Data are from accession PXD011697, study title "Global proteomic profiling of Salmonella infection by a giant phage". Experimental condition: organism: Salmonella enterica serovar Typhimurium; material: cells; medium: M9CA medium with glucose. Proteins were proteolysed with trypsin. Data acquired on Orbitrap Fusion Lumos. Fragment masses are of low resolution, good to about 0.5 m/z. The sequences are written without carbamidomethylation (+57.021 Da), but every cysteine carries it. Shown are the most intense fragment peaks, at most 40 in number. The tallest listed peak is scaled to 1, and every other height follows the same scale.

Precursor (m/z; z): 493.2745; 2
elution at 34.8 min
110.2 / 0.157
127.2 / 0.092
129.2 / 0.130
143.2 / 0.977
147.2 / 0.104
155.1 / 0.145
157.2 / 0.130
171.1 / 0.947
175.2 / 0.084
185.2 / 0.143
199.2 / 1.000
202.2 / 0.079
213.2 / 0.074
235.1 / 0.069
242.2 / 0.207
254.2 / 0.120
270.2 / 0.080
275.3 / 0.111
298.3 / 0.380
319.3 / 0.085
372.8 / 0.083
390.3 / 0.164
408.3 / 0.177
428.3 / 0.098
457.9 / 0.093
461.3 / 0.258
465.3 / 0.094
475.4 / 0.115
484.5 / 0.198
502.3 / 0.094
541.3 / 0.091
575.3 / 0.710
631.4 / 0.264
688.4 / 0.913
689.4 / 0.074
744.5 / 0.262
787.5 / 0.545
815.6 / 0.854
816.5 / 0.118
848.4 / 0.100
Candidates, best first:
1) [Delta:H(2)C(2)]-TAVINAASGR (prob. 0.80)
Peak annotations:
m/z 175.2: y1
m/z 319.3: y3
m/z 390.3: y4
m/z 461.3: y5
m/z 575.3: y6
m/z 688.4: y7
m/z 787.5: y8
m/z 199.2: b2
m/z 298.3: b3
m/z 157.2: y1-H2O
m/z 171.1: a2
m/z 270.2: a3
m/z 484.5: precursor-H2O 2+
m/z 689.4: y7 isotope